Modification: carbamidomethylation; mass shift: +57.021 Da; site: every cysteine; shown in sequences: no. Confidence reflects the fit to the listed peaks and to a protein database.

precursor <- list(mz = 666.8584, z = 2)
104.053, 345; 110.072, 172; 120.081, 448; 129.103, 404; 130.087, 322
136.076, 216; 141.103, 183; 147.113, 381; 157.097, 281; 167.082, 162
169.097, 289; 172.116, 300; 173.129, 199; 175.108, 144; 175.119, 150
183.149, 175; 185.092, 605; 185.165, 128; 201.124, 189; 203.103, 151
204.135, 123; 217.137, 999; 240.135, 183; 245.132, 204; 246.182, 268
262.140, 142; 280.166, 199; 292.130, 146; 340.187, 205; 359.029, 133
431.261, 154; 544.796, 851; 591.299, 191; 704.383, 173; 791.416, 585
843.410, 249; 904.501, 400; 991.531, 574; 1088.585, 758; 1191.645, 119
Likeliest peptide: MLPSLSLTEDVK
Confidence in the match: 0.99
Other possibilities: -
Modified residues: none
Formula: C58H101N13O20S
Monoisotopic mass: 1331.7007 Da
Explained intensity: 66%
Bond coverage: 8 of 11
Protein match: Interferon regulatory factor 5 (IRF5, Q13568)
Protein's organism: Homo sapiens
Order taken from the database: M1-L2, T8-D10
Fragment assignments:
- 147.113: y1
- 246.182: y2
- 591.299: y5
- 704.383: y6
- 791.416: y7
- 904.501: y8
- 991.531: y9
- 1088.585: y10
- 544.796: y10^2
- 245.132: b2
- 129.103: y1-H2O
- 130.087: y1-NH3
- 217.137: a2
- 157.097: int(PS-CO)
- 167.082: int(PS-H2O)
- 173.129: int(SL-CO)
- 185.092: int(PS)
- 201.124: int(SL)
- 104.053: immonium M

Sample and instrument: The sample derives from Homo sapiens. Experimental condition: material: kidney tissue; method: LC-MS/MS, Q Exactive HF. The protein sample was treated with trypsin for digestion. Dissociation method: HCD.